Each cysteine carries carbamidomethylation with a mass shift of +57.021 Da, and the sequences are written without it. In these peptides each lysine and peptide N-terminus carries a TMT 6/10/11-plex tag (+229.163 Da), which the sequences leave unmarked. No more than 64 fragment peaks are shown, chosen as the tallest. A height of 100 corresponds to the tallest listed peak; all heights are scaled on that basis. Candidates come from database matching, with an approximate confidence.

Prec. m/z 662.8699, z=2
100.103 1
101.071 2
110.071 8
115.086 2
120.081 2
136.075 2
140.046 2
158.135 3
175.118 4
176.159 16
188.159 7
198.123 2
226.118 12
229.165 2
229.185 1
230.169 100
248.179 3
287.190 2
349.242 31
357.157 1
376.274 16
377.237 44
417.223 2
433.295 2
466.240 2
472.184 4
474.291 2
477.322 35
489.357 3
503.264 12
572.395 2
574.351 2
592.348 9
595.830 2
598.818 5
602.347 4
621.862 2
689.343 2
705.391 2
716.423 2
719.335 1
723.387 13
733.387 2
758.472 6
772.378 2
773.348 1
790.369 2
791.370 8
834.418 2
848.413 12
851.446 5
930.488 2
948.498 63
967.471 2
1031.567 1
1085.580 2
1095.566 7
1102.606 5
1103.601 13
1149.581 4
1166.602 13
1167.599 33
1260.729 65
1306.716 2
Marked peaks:
376.27  y1 +K
477.32  y2 +T
592.35  y3 +D
723.39  y4 +M
851.45  y5 +Q
948.50  y6 +P
377.24  b1 +F
474.29  b2 +P
602.35  b3 +Q
733.39  b4 +M
848.41  b5 +D
834.42  y5-NH3
417.22  y5-H2O++
930.49  y6-H2O
466.24  y6-NH3++
349.24  a1
574.35  a3
705.39  a4
357.16  int. PQM
472.18  int. PQMD
101.07  Imm-Q
120.08  Imm-F
230.17  tag ion
Rank 1: FPQMDTK (99%)
Modified residues: only the fixed ones
Elemental formula: C54[13C]8H99N11[15N]2O16S
Calculated monoisotopic mass: 1323.7263 Da
Intensity explained: 57%
Bond coverage: 6 of 6
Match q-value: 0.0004
Taxon: Nematostella vectensis
Measured neutral mass: 1323.725 Da

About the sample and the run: Sample from Nematostella vectensis. Conditions of this sample: material: decellularized mesoglea (extracellular matrix). The digesting enzyme was trypsin. Acquired on Q Exactive.